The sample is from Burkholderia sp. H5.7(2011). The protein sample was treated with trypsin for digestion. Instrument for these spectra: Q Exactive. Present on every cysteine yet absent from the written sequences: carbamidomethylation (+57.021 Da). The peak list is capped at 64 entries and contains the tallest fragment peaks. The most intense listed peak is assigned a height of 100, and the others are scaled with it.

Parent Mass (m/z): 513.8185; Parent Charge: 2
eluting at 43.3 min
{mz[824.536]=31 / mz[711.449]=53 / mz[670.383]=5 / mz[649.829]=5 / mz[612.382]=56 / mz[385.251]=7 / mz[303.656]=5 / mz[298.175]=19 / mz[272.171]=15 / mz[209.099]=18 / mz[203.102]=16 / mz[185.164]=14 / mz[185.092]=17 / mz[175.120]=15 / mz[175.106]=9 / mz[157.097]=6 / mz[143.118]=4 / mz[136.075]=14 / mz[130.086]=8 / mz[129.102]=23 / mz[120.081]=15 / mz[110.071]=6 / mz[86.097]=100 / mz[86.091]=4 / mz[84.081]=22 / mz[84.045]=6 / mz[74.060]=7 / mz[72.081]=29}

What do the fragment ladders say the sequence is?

At charge 2+, a precursor m/z of 513.8185 gives a neutral mass of 1025.622 Da.

y series from the C-terminal end, starting value H2O + H+ (19.018):
y1 175.120: +156.102 = R
y2 272.171: +97.051 = P
y3 385.251: +113.080 = L/I
y5 612.382: +227.131 = tentatively A + R, or L/I + N, or Q + V, order unknown
y6 711.449: +99.067 = V
y7 824.536: +113.087 = L/I
Last y ion to MH+: 202.09 = tentatively A + M, or T + T, order unknown

Reading, N- to C-terminus: [gap 202.09]LV[gap 227.131]LPR (unresolved stretches are given as masses). Leu and Ile weigh the same, so both are written L.

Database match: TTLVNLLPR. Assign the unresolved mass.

202.09 Da is TT, whose residues add up to 202.095.
227.131 Da is NL, whose residues add up to 227.127.
Total: 1025.623 Da calculated, 1025.622 Da from the precursor.

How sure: almost certain, 99%
Fragment assignments:
m/z 72.081: imm V
m/z 74.060: a1
m/z 86.097: imm L/I
m/z 175.106: a2
m/z 175.120: y1
m/z 185.092: b2-H2O
m/z 203.102: b2
m/z 272.171: y2
m/z 298.175: b3-H2O
m/z 385.251: y3
m/z 612.382: y5
m/z 711.449: y6
m/z 824.536: y7